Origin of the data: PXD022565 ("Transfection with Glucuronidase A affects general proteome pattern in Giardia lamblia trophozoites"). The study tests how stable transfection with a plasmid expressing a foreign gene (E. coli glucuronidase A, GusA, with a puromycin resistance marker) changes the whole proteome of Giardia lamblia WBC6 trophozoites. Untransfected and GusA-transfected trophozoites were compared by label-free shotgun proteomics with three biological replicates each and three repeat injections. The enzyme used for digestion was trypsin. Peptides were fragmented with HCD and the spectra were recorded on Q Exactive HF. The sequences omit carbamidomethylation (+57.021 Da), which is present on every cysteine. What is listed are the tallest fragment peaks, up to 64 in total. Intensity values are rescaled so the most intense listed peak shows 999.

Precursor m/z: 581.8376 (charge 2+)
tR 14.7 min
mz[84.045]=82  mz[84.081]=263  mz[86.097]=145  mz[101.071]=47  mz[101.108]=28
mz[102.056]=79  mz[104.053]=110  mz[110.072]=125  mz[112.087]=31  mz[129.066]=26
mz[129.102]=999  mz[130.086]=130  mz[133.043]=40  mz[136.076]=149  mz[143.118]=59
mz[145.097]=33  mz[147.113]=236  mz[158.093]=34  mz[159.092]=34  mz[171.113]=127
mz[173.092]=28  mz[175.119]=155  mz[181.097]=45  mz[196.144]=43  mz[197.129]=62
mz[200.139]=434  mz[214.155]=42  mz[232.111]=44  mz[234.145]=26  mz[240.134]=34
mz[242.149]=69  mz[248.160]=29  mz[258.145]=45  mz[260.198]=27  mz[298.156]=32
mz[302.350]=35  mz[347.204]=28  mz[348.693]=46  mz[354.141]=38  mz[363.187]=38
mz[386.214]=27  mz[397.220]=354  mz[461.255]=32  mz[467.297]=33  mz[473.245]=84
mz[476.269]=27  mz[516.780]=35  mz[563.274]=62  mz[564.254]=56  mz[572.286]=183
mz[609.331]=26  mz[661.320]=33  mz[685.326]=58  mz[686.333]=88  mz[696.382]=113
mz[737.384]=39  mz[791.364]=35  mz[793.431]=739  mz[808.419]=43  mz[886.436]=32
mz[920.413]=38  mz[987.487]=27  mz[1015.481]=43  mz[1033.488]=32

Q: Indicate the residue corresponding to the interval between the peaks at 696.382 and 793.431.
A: Gap: 97.049 | Match: proline (P) | Residue mass: 97.053

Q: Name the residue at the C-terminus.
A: Arginine (R).

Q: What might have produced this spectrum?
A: AVAKPPAAAPGGR
Confidence: firm, 99%
Alternative assignments: none

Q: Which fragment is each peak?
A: 175.12 -> y1, 386.21 -> y4, 696.38 -> y8, 348.69 -> y8^2, 793.43 -> y9, 397.22 -> y9^2, 171.11 -> b2, 242.15 -> b3, 467.30 -> b5, 158.09 -> y1-NH3, 143.12 -> a2, 214.16 -> a3, 240.13 -> int PAA, 84.08 -> K-NH3 immonium, 101.11 -> K immonium, 112.09 -> R-NH3 immonium

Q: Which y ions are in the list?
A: y1, y4, y8 and y9.